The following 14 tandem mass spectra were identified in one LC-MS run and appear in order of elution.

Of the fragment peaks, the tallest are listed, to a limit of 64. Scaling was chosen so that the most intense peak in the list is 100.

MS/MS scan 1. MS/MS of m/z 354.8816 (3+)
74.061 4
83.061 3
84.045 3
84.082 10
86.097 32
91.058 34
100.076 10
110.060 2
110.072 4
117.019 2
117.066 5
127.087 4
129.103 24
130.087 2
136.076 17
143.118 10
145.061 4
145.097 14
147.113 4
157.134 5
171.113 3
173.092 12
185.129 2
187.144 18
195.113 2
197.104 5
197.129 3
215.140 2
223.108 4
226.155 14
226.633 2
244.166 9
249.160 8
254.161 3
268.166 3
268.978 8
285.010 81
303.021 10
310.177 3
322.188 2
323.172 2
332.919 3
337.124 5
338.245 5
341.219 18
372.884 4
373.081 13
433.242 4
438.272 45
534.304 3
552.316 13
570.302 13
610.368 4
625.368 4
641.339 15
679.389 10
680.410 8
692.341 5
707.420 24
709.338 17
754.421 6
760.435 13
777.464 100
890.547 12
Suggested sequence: ATLPKNPPPK
Reliability: 0.99
Also possible: nothing close
Precursor error: -0.3 ppm; Bonds covered: 8 of 9; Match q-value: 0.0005
Fragment matches:
m/z 147.113: y1 +K
m/z 74.061: y1++
m/z 244.166: y2 +P
m/z 341.219: y3 +P
m/z 171.113: y3++
m/z 438.272: y4 +P
m/z 552.316: y5 +N
m/z 680.410: y6 +K
m/z 777.464: y7 +P
m/z 890.547: y8 +L
m/z 173.092: b2 +AT
m/z 625.368: b6
m/z 129.103: y1-H2O
m/z 130.087: y1-NH3
m/z 226.155: y2-H2O
m/z 760.435: y7-NH3
m/z 268.166: b3-H2O
m/z 145.097: a2
m/z 187.144: int(TL-CO)
m/z 195.113: int(PP)
m/z 197.129: int(TL-H2O)
m/z 215.140: int(TL)
m/z 534.304: int(PKNPP)
m/z 84.082: K-NH3 immonium
m/z 86.097: L/I immonium

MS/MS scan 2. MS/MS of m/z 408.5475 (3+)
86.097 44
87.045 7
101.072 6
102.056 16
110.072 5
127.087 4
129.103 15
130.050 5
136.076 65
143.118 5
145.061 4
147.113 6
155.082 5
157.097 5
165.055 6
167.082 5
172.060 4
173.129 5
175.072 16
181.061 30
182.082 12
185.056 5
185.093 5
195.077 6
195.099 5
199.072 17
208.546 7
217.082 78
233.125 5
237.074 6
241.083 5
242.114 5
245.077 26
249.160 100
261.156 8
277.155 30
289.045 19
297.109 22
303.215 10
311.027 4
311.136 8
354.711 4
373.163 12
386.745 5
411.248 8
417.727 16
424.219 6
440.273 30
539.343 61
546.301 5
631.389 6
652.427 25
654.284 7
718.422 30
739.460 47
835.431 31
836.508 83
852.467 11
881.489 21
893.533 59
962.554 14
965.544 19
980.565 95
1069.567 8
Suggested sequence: EELQQKKGTY
Reliability: 0.90
Also possible: nothing close
Precursor error: +1.1 ppm; Bonds covered: 3 of 9; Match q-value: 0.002
Fragment matches:
m/z 182.082: y1 +Y
m/z 852.467: y7
m/z 965.544: y8 +L
m/z 835.431: y7-NH3
m/z 417.727: y7-H2O++
m/z 241.083: b2-H2O
m/z 102.056: a1
m/z 86.097: L/I immonium
m/z 101.072: Q immonium
m/z 136.076: Y immonium
Looks chimeric with: DESGPSIVHRK, 3+, precursor 408.88. Ions: y1 147.113, b2 245.077, y2 303.215, y3 440.273, y4 539.343, y5 652.427, y6 739.460, y7 836.508, y8 893.533, y9 980.565

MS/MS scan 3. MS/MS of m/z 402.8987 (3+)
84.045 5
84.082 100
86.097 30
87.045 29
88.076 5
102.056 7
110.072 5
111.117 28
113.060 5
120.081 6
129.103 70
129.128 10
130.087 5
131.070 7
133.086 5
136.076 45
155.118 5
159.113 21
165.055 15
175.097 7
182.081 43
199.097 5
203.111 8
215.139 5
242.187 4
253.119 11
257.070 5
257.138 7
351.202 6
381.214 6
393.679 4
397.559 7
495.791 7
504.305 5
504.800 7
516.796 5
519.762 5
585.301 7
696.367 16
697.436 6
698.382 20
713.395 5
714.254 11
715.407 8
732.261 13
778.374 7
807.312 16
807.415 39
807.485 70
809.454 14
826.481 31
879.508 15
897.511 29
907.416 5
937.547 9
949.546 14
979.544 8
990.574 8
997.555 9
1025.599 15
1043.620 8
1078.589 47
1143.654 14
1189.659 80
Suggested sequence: KEERAVIKAY
Reliability: 0.99
Also possible: nothing close
Precursor error: -2.1 ppm; Bonds covered: 6 of 9; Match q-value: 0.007
Fragment matches:
m/z 182.081: y1 +Y
m/z 253.119: y2 +A
m/z 381.214: y3 +K
m/z 949.546: y8
m/z 1078.589: y9 +E
m/z 713.395: b6
m/z 826.481: b7 +I
m/z 696.367: b6-NH3
m/z 809.454: b7-NH3
m/z 937.547: b8-NH3
m/z 504.305: b9-H2O++
m/z 504.800: b9-NH3++
m/z 84.045: E-H2O immonium
m/z 84.082: K-NH3 immonium
m/z 86.097: L/I immonium
m/z 102.056: E immonium
m/z 136.076: Y immonium

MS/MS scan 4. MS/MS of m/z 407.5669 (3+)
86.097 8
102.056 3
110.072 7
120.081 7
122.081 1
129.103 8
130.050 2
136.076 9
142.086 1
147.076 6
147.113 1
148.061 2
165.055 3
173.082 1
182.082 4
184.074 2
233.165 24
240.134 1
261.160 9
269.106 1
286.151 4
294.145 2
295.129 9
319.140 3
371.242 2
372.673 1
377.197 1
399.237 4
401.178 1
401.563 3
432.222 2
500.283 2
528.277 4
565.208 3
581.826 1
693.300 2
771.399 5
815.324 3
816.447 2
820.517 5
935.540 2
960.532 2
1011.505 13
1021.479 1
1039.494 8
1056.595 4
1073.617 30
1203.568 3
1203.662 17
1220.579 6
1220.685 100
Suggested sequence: REDRTKRLF
Reliability: 0.85
Also possible: nothing close
Precursor error: +0.3 ppm; Bonds covered: 2 of 8; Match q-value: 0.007
Fragment matches:
m/z 820.517: y6
m/z 935.540: y7 +D
m/z 286.151: b2 +RE
m/z 401.178: b3 +D
m/z 261.160: y2-H2O
m/z 401.563: p-H2O+++
m/z 1220.685: p
m/z 86.097: L/I immonium
m/z 102.056: E immonium
m/z 120.081: F immonium
Looks chimeric with: RELEKDMHY, 3+, precursor 407.53. Ions: y1 182.082, y2 319.140, b3 399.237, b4 528.277, y4 565.208, y5 693.300, b6 771.399, b8 1039.494

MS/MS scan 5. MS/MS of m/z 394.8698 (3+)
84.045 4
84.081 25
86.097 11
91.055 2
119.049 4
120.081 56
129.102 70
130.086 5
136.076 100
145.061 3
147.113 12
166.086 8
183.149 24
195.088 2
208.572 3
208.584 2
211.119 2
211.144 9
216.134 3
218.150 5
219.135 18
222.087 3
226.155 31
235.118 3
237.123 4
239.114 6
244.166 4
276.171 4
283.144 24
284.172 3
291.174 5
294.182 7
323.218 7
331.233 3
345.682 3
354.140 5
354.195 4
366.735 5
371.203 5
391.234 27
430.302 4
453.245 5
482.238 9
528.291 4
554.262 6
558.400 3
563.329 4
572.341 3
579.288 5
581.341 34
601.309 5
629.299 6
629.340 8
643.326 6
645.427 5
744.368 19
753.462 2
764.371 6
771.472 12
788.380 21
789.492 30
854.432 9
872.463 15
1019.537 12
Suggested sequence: YFKDTHPKF
Reliability: 0.99
Also possible: nothing close
Precursor error: +0.5 ppm; Bonds covered: 8 of 8; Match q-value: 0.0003
Fragment matches:
m/z 166.086: y1 +F
m/z 294.182: y2 +K
m/z 391.234: y3 +P
m/z 528.291: y4 +H
m/z 629.340: y5 +T
m/z 744.368: y6 +D
m/z 872.463: y7 +K
m/z 1019.537: y8 +F
m/z 554.262: b4
m/z 276.171: y2-H2O
m/z 283.144: a2
m/z 354.140: int(DTH)
m/z 482.238: int(KDTH)
m/z 84.081: K-NH3 immonium
m/z 120.081: F immonium
m/z 136.076: Y immonium

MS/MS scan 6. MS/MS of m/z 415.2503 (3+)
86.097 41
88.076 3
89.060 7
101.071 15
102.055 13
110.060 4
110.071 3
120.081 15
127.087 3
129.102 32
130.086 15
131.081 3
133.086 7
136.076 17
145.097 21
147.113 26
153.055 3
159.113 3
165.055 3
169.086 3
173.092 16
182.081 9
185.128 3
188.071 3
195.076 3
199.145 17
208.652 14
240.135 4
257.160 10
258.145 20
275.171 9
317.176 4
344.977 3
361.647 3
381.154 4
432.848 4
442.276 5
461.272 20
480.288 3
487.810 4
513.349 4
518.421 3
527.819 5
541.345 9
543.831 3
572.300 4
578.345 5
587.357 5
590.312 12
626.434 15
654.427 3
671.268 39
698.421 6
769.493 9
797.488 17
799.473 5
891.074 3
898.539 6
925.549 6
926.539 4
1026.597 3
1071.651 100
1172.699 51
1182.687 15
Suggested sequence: ATIRVLESVQK
Reliability: 0.99
Also possible: nothing close
Precursor error: -0.4 ppm; Bonds covered: 8 of 10; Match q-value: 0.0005
Fragment matches:
m/z 147.113: y1 +K
m/z 275.171: y2 +Q
m/z 461.272: y4 +SV
m/z 590.312: y5 +E
m/z 1071.651: y9
m/z 1172.699: y10 +T
m/z 173.092: b2 +AT
m/z 442.276: b4 +IR
m/z 541.345: b5 +V
m/z 654.427: b6 +L
m/z 129.102: y1-H2O
m/z 130.086: y1-NH3
m/z 257.160: y2-H2O
m/z 258.145: y2-NH3
m/z 572.300: y5-H2O
m/z 527.819: y9-NH3++
m/z 578.345: y10-NH3++
m/z 145.097: a2
m/z 513.349: a5
m/z 626.434: a6
m/z 86.097: L/I immonium
m/z 101.071: Q immonium
m/z 102.055: E immonium

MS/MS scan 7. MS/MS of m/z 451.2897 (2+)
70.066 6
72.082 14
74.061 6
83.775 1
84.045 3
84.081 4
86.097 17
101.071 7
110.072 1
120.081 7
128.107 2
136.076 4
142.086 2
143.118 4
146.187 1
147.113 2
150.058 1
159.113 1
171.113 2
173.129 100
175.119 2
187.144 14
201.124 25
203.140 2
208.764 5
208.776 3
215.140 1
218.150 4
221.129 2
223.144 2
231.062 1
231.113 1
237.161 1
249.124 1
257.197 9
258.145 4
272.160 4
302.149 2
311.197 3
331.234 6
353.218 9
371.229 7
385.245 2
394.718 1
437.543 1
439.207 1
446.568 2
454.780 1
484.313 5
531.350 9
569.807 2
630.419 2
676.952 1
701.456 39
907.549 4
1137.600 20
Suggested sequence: TVAVSIIAK
Reliability: 0.99
Also possible: nothing close
Precursor error: +0.5 ppm; Bonds covered: 6 of 8; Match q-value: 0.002
Fragment matches:
m/z 147.113: y1 +K
m/z 218.150: y2 +A
m/z 331.234: y3 +I
m/z 531.350: y5 +SI
m/z 630.419: y6 +V
m/z 701.456: y7 +A
m/z 201.124: b2 +TV
m/z 272.160: b3 +A
m/z 371.229: b4 +V
m/z 353.218: b4-H2O
m/z 74.061: a1
m/z 173.129: a2
m/z 143.118: int(VA-CO)
m/z 171.113: int(VA)
m/z 258.145: int(AVS)
m/z 385.245: int(SIIA)
m/z 72.082: V immonium
m/z 84.081: K-NH3 immonium
m/z 86.097: L/I immonium

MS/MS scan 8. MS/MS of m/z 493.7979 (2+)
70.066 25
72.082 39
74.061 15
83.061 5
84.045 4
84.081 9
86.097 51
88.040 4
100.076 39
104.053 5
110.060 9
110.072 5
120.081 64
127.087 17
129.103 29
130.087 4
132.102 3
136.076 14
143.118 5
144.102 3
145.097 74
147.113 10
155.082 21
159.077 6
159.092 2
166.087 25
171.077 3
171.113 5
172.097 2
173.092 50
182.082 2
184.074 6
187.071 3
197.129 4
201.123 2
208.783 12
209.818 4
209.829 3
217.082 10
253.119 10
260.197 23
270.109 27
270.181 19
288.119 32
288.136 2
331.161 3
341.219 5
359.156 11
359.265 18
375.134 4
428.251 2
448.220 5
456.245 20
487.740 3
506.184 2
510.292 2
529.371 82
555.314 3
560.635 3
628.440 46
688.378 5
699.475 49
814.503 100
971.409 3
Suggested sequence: ATDAVGIVLK
Reliability: 0.99
Also possible: nothing close
Precursor error: +0.5 ppm; Bonds covered: 7 of 9; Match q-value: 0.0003
Fragment matches:
m/z 147.113: y1 +K
m/z 260.197: y2 +L
m/z 359.265: y3 +V
m/z 529.371: y5 +GI
m/z 628.440: y6 +V
m/z 699.475: y7 +A
m/z 814.503: y8 +D
m/z 173.092: b2 +AT
m/z 288.119: b3 +D
m/z 359.156: b4 +A
m/z 129.103: y1-H2O
m/z 130.087: y1-NH3
m/z 155.082: b2-H2O
m/z 270.109: b3-H2O
m/z 145.097: a2
m/z 331.161: a4
m/z 143.118: int(AV-CO)
m/z 159.077: int(DA-CO)
m/z 171.113: int(AV)
m/z 187.071: int(DA)
m/z 217.082: int(TD)
m/z 270.181: int(VGI)
m/z 341.219: int(AVGI)
m/z 72.082: V immonium
m/z 74.061: T immonium
m/z 84.081: K-NH3 immonium
m/z 86.097: L/I immonium
m/z 88.040: D immonium

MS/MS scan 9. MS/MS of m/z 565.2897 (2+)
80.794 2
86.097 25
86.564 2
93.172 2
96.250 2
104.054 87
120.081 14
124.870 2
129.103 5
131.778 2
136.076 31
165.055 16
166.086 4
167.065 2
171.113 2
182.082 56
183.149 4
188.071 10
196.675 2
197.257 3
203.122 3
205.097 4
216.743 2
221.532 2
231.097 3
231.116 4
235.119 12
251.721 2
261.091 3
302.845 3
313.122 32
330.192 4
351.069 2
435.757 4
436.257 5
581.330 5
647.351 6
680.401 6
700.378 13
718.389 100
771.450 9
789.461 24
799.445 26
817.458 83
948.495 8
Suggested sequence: HPIEGLAVMY
Reliability: 0.99
Also possible: nothing close
Precursor error: +1.0 ppm; Bonds covered: 5 of 9; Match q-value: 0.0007
Fragment matches:
m/z 182.082: y1 +Y
m/z 313.122: y2 +M
m/z 235.119: b2 +HP
m/z 647.351: b6
m/z 718.389: b7 +A
m/z 817.458: b8 +V
m/z 948.495: b9 +M
m/z 330.192: b3-H2O
m/z 700.378: b7-H2O
m/z 799.445: b8-H2O
m/z 789.461: a8
m/z 171.113: int(GL)
m/z 203.122: int(VM-CO)
m/z 231.116: int(VM)
m/z 581.330: int(PIEGLA)
m/z 86.097: L/I immonium
m/z 104.054: M immonium
m/z 136.076: Y immonium

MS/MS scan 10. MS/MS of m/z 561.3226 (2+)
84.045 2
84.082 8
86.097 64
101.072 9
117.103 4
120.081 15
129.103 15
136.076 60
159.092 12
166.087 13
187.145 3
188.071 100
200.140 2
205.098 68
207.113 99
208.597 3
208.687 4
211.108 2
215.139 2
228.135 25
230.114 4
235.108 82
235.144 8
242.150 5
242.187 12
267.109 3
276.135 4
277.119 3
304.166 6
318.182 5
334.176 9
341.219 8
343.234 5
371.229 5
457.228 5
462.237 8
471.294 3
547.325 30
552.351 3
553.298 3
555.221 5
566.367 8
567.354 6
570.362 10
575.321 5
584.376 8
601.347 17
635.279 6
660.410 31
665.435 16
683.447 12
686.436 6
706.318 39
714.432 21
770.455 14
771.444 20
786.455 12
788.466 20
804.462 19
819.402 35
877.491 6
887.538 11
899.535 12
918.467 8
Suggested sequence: AYVQIKTIW
Reliability: 0.99
Also possible: nothing close
Precursor error: +2.3 ppm; Bonds covered: 6 of 8; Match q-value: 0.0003
Fragment matches:
m/z 205.098: y1 +W
m/z 318.182: y2 +I
m/z 547.325: y4 +KT
m/z 660.410: y5 +I
m/z 788.466: y6 +Q
m/z 887.538: y7 +V
m/z 235.108: b2 +AY
m/z 334.176: b3 +V
m/z 462.237: b4 +Q
m/z 575.321: b5 +I
m/z 804.462: b7 +KT
m/z 770.455: y6-H2O
m/z 771.444: y6-NH3
m/z 786.455: b7-H2O
m/z 899.535: b8-H2O
m/z 207.113: a2
m/z 187.145: int(TI-CO)
m/z 200.140: int(VQ-CO)
m/z 215.139: int(TI)
m/z 228.135: int(VQ)
m/z 242.150: int(QI)
m/z 242.187: int(IK)
m/z 341.219: int(VQI)
m/z 343.234: int(IKT)
m/z 471.294: int(QIKT)
m/z 84.045: Q-NH3 immonium
m/z 84.082: K-NH3 immonium
m/z 86.097: L/I immonium
m/z 101.072: Q immonium
m/z 136.076: Y immonium
m/z 159.092: W immonium

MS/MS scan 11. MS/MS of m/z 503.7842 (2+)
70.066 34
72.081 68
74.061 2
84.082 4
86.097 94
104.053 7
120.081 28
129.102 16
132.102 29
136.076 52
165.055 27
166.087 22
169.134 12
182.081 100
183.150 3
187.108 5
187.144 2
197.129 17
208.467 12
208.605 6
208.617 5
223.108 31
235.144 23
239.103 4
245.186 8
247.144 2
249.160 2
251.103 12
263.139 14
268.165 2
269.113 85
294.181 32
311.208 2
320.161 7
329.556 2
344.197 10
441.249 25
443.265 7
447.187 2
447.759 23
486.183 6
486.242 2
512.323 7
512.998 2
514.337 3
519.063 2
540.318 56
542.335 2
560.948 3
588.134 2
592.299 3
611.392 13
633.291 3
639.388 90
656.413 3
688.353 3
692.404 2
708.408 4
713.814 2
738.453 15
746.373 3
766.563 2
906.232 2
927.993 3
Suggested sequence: VPPVFVVSY
Reliability: 0.98
Also possible: nothing close
Precursor error: +0.3 ppm; Bonds covered: 6 of 8; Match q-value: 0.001
Fragment matches:
m/z 182.081: y1 +Y
m/z 269.113: y2 +S
m/z 197.129: b2 +VP
m/z 294.181: b3 +P
m/z 540.318: b5 +VF
m/z 639.388: b6 +V
m/z 738.453: b7 +V
m/z 251.103: y2-H2O
m/z 169.134: a2
m/z 512.323: a5
m/z 611.392: a6
m/z 187.108: int(VS)
m/z 247.144: int(VF)
m/z 344.197: int(PVF)
m/z 441.249: int(PPVF)
m/z 443.265: int(PVFV)
m/z 542.335: int(PVFVV)
m/z 70.066: P immonium
m/z 72.081: V immonium
m/z 120.081: F immonium
m/z 136.076: Y immonium

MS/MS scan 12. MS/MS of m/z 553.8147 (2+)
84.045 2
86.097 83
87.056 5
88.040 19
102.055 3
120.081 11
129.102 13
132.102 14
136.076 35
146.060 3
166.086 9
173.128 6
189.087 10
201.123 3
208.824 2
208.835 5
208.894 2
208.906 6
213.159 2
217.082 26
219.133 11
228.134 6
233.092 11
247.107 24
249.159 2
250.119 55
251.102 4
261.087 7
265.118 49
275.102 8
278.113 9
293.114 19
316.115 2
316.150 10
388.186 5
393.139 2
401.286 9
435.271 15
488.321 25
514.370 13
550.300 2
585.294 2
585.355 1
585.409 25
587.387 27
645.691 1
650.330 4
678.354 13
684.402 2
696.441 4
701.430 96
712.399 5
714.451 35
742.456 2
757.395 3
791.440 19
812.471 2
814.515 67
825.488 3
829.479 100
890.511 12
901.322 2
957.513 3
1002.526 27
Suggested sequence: EYLNVRLSL
Reliability: 0.99
Also possible: nothing close
Precursor error: +1.5 ppm; Bonds covered: 6 of 8; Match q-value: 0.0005
Fragment matches:
m/z 132.102: y1 +L
m/z 219.133: y2 +S
m/z 488.321: y4 +RL
m/z 587.387: y5 +V
m/z 701.430: y6 +N
m/z 814.515: y7 +L
m/z 293.114: b2 +EY
m/z 201.123: y2-H2O
m/z 684.402: y6-NH3
m/z 275.102: b2-H2O
m/z 388.186: b3-H2O
m/z 757.395: b6-H2O
m/z 957.513: b8-H2O
m/z 102.055: a1
m/z 265.118: a2
m/z 228.134: int(LN)
m/z 84.045: E-H2O immonium
m/z 86.097: L/I immonium
m/z 87.056: N immonium
m/z 136.076: Y immonium

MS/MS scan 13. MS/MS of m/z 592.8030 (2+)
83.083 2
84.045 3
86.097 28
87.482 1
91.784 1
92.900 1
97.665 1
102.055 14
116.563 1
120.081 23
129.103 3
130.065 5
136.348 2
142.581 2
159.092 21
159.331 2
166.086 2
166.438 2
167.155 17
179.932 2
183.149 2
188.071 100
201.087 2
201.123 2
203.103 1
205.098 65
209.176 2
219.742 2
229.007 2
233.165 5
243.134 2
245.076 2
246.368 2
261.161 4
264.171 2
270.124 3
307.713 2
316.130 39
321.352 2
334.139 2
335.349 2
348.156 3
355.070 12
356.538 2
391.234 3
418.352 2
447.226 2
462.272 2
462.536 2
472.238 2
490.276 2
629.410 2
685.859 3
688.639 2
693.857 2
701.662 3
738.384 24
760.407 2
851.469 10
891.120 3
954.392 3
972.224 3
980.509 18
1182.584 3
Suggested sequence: KYVAEFLEW
Reliability: 0.99
Also possible: nothing close
Precursor error: +0.1 ppm; Bonds covered: 5 of 8; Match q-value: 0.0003
Fragment matches:
m/z 205.098: y1 +W
m/z 334.139: y2 +E
m/z 447.226: y3 +L
m/z 391.234: b3 +KYV
m/z 462.272: b4 +A
m/z 738.384: b6 +EF
m/z 851.469: b7 +L
m/z 980.509: b8 +E
m/z 316.130: y2-H2O
m/z 264.171: a2
m/z 201.087: int(AE)
m/z 233.165: int(FL-CO)
m/z 243.134: int(LE)
m/z 261.161: int(FL)
m/z 348.156: int(AEF)
m/z 84.045: E-H2O immonium
m/z 86.097: L/I immonium
m/z 102.055: E immonium
m/z 120.081: F immonium
m/z 159.092: W immonium

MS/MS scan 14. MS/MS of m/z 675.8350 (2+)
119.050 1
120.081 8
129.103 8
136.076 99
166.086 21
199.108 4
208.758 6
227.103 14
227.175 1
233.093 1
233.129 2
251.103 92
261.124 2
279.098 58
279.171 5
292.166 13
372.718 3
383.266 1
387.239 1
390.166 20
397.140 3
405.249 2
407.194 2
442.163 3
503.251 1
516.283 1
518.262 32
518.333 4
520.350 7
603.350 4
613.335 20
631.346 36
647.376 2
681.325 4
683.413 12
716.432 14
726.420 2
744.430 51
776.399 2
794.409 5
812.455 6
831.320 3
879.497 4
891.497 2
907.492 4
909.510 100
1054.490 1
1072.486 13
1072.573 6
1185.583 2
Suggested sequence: DYYPEYKLLF
Reliability: 0.99
Also possible: nothing close
Precursor error: +0.8 ppm; Bonds covered: 7 of 9; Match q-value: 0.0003
Fragment matches:
m/z 166.086: y1 +F
m/z 279.171: y2 +L
m/z 520.350: y4 +KL
m/z 683.413: y5 +Y
m/z 812.455: y6 +E
m/z 909.510: y7 +P
m/z 1072.573: y8 +Y
m/z 279.098: b2 +DY
m/z 442.163: b3 +Y
m/z 831.320: b6 +PEY
m/z 1185.583: b9 +KLL
m/z 891.497: y7-H2O
m/z 1054.490: b8-H2O
m/z 251.103: a2
m/z 199.108: int(PE-CO)
m/z 227.103: int(PE)
m/z 227.175: int(LL)
m/z 233.129: int(YP-CO)
m/z 261.124: int(YP)
m/z 292.166: int(YK)
m/z 390.166: int(YPE)
m/z 405.249: int(YKL)
m/z 518.262: int(PEYK)
m/z 518.333: int(YKLL)
m/z 631.346: int(PEYKL)
m/z 744.430: int(PEYKLL)
m/z 120.081: F immonium
m/z 136.076: Y immonium

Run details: Sample from Homo sapiens. The sample: material: lung tumor tissue; clinical group: non-small cell lung carcinoma; extract: MHC class I immunoprecipitation (W6/32), eluted peptides. Data were acquired on peptides that had not been treated with a protease. Acquired on orbitrap.